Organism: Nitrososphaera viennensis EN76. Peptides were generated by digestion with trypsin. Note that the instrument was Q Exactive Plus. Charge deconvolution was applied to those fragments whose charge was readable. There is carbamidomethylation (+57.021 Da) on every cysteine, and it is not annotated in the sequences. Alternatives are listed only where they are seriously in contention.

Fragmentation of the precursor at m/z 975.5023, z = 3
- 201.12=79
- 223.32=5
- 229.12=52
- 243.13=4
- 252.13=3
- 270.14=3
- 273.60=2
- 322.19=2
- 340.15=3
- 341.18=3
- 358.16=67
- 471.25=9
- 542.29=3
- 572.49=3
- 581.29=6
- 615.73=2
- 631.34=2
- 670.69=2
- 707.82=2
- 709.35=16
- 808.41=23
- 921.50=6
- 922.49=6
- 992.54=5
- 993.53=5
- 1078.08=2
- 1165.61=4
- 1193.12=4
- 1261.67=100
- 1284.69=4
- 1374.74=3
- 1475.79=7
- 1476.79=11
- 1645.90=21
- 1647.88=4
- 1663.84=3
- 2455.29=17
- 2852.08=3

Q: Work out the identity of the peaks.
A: y(2) +FR 322.19 | y(4) +QM 581.29 | y(5) +Q 709.35 | y(6) +V 808.41 | y(7) +L 921.50 | y(8) +A 992.54 | y(11) +PTA 1261.67 | y(11)^2 631.34 | y(12) +L 1374.74 | y(13) +T 1475.79 | y(15) +GI 1645.90 | b(2) +DL 229.12 | b(3) +E 358.16 | b(4) +L 471.25 | b(5) +A 542.29 | b(16) 1663.84 | b(3)-H2O 340.15 | b(24)-NH3 2455.29 | a(2) 201.12 | int(LE) 243.13 | int(PTA-H2O) 252.13 | int(PTA) 270.14 | int(PTAA) 341.18 | y(13) isotope 1476.79

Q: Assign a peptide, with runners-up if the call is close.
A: DLELANDTAQAHGITLPTAALVQQMFR
P(correct): 99%
Runners-up: none